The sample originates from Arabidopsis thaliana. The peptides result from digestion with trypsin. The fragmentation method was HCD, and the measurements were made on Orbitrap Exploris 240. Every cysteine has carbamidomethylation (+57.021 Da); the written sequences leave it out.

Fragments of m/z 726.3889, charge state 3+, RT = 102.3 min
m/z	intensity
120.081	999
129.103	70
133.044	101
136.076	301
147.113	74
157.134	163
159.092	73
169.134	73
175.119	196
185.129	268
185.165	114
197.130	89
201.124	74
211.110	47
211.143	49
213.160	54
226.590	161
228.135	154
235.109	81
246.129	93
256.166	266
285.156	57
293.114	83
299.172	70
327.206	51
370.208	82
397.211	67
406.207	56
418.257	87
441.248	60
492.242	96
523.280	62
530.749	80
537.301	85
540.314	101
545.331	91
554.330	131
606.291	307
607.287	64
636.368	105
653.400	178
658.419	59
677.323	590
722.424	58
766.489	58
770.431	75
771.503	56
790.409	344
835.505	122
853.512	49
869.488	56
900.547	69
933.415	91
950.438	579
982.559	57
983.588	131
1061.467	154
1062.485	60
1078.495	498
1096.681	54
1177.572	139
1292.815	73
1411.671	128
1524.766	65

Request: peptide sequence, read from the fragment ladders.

Precursor neutral mass is 2176.145 Da (m/z 726.3889, charge state 3+).

y-ion ladder, read starting at the C-terminus, from H2O plus a proton (19.018):
y1 175.119: +156.101 = R
y? 492.242: +317.123 = a gap that fits M + W (order open)
y? 606.291: +114.049 = N
y? 677.323: +71.032 = A
y? 790.409: +113.086 = L/I
y? 950.438: +160.029 = C(+57.02)
y? 1078.495: +128.057 = Q
y? 1177.572: +99.077 = V
y? 1411.671: +234.099 = a gap that fits A + Y, or F + S, or H + P (order open)
y? 1524.766: +113.095 = L/I
Remainder from the last y ion to MH+: 652.39 = unidentified residues

The b series goes from the N-terminus, and its starting value is a proton (1.007):
b2 185.129: +184.122 = a gap that fits A + L/I (order open)
b3 256.166: +71.037 = A
b? 554.330: +298.164 = unidentified residues
b? 653.400: +99.070 = V
b? 766.489: +113.089 = L/I
b? 853.512: +87.023 = S

From b 853.512, y 1177.572 and the neutral mass: 147.08 = F

From these steps alone: [184.122 Da]A[298.164 Da]VLSFVQCLAN[317.123 Da]R. L stands for leucine or isoleucine, which have the same mass.

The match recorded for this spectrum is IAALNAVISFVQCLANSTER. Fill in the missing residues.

184.122 Da is IA, whose residues add up to 184.121.
298.164 Da is LNA, whose residues add up to 298.164.
317.123 Da is STE, whose residues add up to 317.122.
Total: 2176.131 Da calculated, 2176.145 Da from the precursor.

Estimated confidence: 0.99
Matched peaks: 120.08: F immonium, 677.32: y6, 950.44: y8, 1078.50: y9, 790.41: y7, 606.29: y5, 185.13: b2, 256.17: b3, 175.12: y1, 653.40: b7, 157.13: a2, 228.14: internal LN, 1061.47: y9-NH3, 1177.57: y10, 554.33: b6, 1411.67: y12, 835.51: b9-H2O, 185.17: internal VI-CO, 636.37: b7-NH3, 133.04: C(cam) immonium, 492.24: y4, 933.42: y8-NH3, 537.30: b6-NH3, 370.21: internal AALN, 235.11: internal SF, 530.75: y9-H2O²⁺, 201.12: internal IS, 299.17: internal ALN, 1524.77: y13, 766.49: b8, 285.16: internal NAV, 213.16: internal VI, 853.51: b9